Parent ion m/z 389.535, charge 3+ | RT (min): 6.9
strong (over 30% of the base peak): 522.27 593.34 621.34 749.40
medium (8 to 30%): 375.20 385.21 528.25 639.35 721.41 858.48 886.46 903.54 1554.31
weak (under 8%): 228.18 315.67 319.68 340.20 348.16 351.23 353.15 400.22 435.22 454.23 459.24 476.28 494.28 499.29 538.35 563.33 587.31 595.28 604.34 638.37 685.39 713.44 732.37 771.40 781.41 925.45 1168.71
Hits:
1. RVEHVQHVY (prob. 99%)
Mods: none; Elemental formula: C52H79N17O14; Monoisotopic mass: 1165.5992 Da; Cleavages seen: 5 of 8; Precursor neutral mass: 1165.583 Da
Fragment ions:
ion	m/z
b6	749.40
b5	621.34
b4	522.27
a5	593.34
b3	385.21
b7	886.46
a6	721.41
b6^2+	375.20
y4-H2O	528.25
b6-NH3	732.37
b7-NH3^2+	435.22
a4	494.28
a2	228.18

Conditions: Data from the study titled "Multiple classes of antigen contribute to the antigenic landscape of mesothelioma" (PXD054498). The origin of the sample is Homo sapiens. Sample details: material: pleural effusion cells; clinical group: epithelioid malignant pleural mesothelioma; extract: HLA class I peptides (W6/32 immunoprecipitation). Protease treatment was omitted before the peptides were measured. The mass spectrometer was Bruker Daltonics timsTOF series.